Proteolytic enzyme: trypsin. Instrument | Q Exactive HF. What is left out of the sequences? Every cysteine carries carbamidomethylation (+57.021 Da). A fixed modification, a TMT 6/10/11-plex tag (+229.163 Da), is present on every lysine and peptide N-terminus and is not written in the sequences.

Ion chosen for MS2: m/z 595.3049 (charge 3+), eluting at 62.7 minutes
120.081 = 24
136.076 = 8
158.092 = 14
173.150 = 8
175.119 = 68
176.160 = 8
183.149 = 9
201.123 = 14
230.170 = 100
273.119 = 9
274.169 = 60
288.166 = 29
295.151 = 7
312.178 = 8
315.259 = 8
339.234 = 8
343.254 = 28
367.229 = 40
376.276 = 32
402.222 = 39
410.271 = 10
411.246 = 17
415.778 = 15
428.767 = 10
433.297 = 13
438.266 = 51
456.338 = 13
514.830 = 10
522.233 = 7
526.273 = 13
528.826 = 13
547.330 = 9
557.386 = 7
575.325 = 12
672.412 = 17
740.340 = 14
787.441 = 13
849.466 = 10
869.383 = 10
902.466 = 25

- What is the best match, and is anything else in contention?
  LLTDDDLNEDVHR, probability 0.99

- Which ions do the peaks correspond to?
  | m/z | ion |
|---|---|
| 158.092 | y1-NH3 |
| 175.119 | y1 |
| 230.170 | intact tag |
| 295.151 | y2-NH3 |
| 312.178 | y2 |
| 315.259 | a1 |
| 343.254 | b1 |
| 411.246 | y3 |
| 456.338 | b2 |
| 526.273 | y4 |
| 557.386 | b3 |
| 672.412 | b4 |
| 787.441 | b5 |
| 902.466 | b6 |